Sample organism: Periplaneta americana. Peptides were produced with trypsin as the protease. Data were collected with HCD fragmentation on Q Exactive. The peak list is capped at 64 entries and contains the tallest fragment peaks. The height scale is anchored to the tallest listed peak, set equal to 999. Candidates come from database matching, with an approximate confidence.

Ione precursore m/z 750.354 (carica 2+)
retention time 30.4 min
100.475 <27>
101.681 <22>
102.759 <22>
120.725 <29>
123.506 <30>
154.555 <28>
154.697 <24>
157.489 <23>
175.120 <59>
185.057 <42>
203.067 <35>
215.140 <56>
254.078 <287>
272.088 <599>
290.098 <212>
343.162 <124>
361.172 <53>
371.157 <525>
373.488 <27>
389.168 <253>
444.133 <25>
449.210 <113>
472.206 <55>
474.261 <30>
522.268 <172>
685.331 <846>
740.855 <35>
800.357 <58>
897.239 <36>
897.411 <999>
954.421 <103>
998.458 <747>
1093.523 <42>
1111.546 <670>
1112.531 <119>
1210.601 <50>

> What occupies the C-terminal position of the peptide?
Arginine, i.e. R.

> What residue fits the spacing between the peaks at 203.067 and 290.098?
The gap equals 87.031 and corresponds to serine (S), which has a residue mass of 87.032.

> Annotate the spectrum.
175.120 (y1 +R) | 522.268 (y4 +PSY) | 685.331 (y5 +Y) | 800.357 (y6 +D) | 897.411 (y7 +P) | 449.210 (y7(2+)) | 998.458 (y8 +T) | 1111.546 (y9 +I) | 203.067 (b2 +DS) | 290.098 (b3 +S) | 389.168 (b4 +V) | 1093.523 (y9-H2O) | 185.057 (b2-H2O) | 272.088 (b3-H2O) | 371.157 (b4-H2O) | 361.172 (a4) | 215.140 (internal-IT)

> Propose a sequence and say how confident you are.
DSSVITPDYPSYR (very strong)

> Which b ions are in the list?
b2, b3 and b4.

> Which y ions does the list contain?
y1, y4, y5, y6, y7, y8 and y9.

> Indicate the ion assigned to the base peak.
The identity of the m/z 897.411 peak is y7: the last 7 residues (PDYPSYR), charge 1+.